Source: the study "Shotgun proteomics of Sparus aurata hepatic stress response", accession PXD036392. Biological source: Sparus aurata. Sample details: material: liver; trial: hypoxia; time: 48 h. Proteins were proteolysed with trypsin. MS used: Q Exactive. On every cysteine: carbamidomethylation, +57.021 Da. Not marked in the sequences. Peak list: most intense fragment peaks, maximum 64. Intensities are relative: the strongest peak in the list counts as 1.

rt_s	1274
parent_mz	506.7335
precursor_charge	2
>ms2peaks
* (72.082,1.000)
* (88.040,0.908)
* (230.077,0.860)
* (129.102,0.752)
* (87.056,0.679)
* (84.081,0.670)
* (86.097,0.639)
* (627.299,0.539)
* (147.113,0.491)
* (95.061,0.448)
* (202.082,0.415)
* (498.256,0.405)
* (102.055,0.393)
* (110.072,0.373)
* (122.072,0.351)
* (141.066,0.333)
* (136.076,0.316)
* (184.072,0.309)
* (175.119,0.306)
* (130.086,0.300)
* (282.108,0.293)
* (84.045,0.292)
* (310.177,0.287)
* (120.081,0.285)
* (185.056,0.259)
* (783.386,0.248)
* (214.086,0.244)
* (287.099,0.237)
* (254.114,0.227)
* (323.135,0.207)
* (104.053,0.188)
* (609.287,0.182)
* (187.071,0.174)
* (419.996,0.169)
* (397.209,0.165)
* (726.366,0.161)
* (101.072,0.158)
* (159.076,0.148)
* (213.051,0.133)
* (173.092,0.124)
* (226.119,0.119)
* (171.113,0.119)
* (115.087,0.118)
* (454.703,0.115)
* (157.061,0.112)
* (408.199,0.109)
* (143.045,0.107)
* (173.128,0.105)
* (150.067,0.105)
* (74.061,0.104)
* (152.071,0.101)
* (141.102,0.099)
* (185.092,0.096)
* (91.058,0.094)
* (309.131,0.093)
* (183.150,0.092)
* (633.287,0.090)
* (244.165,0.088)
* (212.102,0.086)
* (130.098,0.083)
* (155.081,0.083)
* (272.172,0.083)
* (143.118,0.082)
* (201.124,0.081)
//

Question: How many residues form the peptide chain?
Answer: It contains 9 residues.

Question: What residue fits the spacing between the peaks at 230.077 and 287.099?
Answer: Observed 57.022, residue mass 57.021, matched to glycine (G).

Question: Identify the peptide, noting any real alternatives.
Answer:
#1 NDGVETSYK, confident, 99%

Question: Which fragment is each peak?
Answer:
147.113 y1
310.177 y2
397.209 y3
498.256 y4
627.299 y5
726.366 y6
783.386 y7
230.077 b2
287.099 b3
129.102 y1-H2O
130.086 y1-NH3
609.287 y5-H2O
213.051 b2-NH3
87.056 a1
202.082 a2
72.082 Imm-V
74.061 Imm-T
84.045 Imm-E-H2O
84.081 Imm-K-NH3
88.040 Imm-D
102.055 Imm-E
136.076 Imm-Y

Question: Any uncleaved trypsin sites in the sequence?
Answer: Count: 0.